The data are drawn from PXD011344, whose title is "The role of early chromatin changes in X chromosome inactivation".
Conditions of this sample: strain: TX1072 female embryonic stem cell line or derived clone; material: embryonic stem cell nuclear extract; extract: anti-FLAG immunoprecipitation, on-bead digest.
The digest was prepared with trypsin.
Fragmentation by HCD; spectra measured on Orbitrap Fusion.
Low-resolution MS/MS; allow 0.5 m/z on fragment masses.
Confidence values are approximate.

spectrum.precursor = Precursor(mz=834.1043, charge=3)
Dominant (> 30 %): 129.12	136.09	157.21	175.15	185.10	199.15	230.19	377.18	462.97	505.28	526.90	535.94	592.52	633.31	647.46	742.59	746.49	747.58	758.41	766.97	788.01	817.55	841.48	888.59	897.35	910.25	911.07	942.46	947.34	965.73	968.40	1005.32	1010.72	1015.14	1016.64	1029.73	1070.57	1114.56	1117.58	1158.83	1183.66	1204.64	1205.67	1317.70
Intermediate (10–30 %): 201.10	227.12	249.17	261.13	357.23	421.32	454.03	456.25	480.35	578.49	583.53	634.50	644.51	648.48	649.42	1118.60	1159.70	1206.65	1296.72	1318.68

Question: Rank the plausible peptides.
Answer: QQREEAVTQLISTQAALQQAMR [near certain]

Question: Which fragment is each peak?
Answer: y1-H2O at 157.21, y1 at 175.15, y3 at 377.18, b7(2+) at 421.32, y4 at 505.28, b9(2+) at 535.94, b10-H2O(2+) at 583.53, b10(2+) at 592.52, y5 at 633.31, y5 iso1 at 634.50, y6 at 746.49, y7 at 817.55, b7 at 841.48, y8 at 888.59, b8 at 942.46, y9 at 1016.64, b9 at 1070.57, y10 at 1117.58, y10 iso1 at 1118.60, b10 at 1183.66, y11 at 1204.64, y11 iso1 at 1205.67, b11 at 1296.72, y12 at 1317.70, y12 iso1 at 1318.68